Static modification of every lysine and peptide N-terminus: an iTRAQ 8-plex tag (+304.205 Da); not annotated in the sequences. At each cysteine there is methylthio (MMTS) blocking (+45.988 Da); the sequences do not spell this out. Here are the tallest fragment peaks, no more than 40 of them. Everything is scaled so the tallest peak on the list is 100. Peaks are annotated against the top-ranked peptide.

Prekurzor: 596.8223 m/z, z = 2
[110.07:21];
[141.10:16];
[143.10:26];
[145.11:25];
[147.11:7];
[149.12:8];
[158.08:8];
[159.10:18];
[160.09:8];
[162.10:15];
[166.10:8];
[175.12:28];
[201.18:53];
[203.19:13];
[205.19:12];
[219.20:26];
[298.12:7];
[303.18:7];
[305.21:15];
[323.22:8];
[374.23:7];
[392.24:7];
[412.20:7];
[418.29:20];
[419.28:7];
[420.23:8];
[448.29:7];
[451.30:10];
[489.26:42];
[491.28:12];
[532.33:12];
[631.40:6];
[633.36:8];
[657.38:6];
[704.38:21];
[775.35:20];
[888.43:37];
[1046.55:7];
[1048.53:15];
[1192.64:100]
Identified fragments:
| m/z | ion |
|---|---|
| 175.12 | y1 +R |
| 303.18 | y2 +Q |
| 489.26 | y3 +W |
| 775.35 | y6 +NGD |
| 418.29 | b1 +I |
| 532.33 | b2 +N |
| 704.38 | b4 +GD |
| 1192.64 | p |
| 305.21 | cleaved tag |
Matches: {"INGDWQR": 0.95}
Mass error: -0.2 ppm | Bond coverage: 5 of 6 | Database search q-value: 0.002 | Neutral mass: 1191.630 Da | Residues the ladder does not order: G3-D4

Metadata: Taxonomy: Homo sapiens. Experimental condition: strain: Calu-3; material: cells. Proteolysis was carried out with trypsin. The peptides were measured on TripleTOF 5600.